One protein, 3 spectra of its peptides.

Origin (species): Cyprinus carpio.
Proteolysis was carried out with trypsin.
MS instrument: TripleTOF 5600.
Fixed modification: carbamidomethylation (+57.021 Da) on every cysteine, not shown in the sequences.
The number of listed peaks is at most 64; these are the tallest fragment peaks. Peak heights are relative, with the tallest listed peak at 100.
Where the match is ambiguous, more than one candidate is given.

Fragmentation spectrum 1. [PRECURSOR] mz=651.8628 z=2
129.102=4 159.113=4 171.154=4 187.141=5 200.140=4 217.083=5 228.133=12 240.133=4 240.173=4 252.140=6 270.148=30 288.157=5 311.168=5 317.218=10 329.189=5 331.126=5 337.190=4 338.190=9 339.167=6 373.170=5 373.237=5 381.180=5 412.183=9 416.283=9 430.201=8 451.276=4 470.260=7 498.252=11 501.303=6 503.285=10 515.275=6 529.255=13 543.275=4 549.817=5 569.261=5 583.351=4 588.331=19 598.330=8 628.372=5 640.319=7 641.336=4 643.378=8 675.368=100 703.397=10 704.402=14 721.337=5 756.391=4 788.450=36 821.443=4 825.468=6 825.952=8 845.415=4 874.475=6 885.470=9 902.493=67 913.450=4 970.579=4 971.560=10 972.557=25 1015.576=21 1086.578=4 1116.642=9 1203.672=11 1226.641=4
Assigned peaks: 317.218 [y3]; 416.283 [y4]; 588.331 [y6]; 675.368 [y7]; 338.190 [y7^2]; 788.450 [y8]; 902.493 [y9]; 1015.576 [y10]; 1116.642 [y11]; 1203.672 [y12]; 288.157 [b3]; 515.275 [b5]; 628.372 [b6]; 129.102 [y1-H2O]; 885.470 [y9-NH3]; 549.817 [y11-H2O^2]; 270.148 [b3-H2O]; 498.252 [b5-NH3]; 159.113 [a2]; 200.140 [int. LN-CO]; 228.133 [int. LN]; 373.170 [int. ISGD]
Interpretation: VSTLNISGDVAVK (0.99)

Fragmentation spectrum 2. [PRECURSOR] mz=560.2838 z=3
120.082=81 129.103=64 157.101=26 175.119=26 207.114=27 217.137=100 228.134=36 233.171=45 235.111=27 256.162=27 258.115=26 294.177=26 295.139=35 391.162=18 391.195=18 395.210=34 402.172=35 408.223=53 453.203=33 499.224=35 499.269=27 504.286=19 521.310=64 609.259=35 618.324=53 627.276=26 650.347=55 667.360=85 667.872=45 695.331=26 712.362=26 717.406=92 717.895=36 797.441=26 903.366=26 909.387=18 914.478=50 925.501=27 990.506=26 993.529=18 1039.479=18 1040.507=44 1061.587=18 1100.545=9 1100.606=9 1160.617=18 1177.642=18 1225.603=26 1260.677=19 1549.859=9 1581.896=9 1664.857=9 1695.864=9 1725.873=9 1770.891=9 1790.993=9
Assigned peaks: 294.177 [y2]; 408.223 [y3]; 521.310 [y4]; 650.347 [y5]; 1040.507 [y8]; 1225.603 [y10]; 256.162 [b3]; 391.195 [y3-NH3]; 504.286 [y4-NH3]; 129.103 [a2]; 391.162 [int. DQF]; 627.276 [int. PTNADQ]; 120.082 [imm F]
Interpretation: GVVPTNADQFEINFK (0.99)

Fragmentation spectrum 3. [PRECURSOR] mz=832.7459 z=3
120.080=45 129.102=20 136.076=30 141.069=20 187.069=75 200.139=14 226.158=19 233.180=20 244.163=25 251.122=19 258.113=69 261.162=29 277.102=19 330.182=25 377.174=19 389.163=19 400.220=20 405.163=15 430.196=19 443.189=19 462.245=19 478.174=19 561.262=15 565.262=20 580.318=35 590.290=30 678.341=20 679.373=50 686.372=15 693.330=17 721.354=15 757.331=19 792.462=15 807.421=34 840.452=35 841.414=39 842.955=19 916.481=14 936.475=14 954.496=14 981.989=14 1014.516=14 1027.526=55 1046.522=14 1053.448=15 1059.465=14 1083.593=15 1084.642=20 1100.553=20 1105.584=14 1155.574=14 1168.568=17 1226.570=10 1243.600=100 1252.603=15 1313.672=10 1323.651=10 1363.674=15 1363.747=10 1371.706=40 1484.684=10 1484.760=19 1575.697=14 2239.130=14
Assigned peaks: 580.318 [y5]; 679.373 [y6]; 807.421 [y7]; 1027.526 [y9]; 1243.600 [y11]; 1371.706 [y12]; 1484.760 [y13]; 842.955 [y15^2]; 916.481 [y16^2]; 981.989 [y17^2]; 1046.522 [y18^2]; 2239.130 [y19]; 1155.574 [y20^2]; 187.069 [b2]; 258.113 [b3]; 129.102 [y1-H2O]; 400.220 [y4-NH3]; 1226.570 [y11-NH3]; 1323.651 [b12-NH3]; 120.080 [imm F]; 136.076 [imm Y]
Interpretation: GEAFEMFTVIKSEGYQVYVNGK (0.99)

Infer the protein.
Uncharacterized protein lgals4 isoform X3 (lgals4, A0A9R0BDJ3).